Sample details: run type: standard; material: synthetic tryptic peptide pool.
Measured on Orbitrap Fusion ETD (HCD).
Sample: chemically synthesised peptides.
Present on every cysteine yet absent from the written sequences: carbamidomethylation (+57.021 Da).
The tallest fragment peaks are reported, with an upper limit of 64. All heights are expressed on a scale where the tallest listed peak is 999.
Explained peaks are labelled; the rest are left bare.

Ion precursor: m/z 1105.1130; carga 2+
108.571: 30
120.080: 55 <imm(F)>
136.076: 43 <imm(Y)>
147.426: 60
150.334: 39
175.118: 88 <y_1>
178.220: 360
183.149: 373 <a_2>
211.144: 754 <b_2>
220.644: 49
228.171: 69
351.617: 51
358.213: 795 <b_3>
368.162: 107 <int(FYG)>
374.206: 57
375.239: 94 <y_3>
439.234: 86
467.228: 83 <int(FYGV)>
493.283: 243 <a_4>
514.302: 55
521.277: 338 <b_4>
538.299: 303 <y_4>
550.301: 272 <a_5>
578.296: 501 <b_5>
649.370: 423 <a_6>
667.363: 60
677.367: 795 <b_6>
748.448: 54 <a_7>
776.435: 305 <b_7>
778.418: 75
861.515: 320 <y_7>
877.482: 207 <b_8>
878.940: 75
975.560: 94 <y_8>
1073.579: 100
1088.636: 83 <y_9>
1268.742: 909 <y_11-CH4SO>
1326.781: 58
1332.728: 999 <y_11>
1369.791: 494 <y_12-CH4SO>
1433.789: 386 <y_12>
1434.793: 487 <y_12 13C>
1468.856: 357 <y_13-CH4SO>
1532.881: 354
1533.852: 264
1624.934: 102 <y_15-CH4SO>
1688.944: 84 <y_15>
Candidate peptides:
#1 PLFYGVVTPM(+15.99)LNPIIYSLR [near certain, 99%]
PTMs: oxidation on M10; Formula: C106H165N23O26S; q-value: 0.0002; Observed mass: 2208.211 Da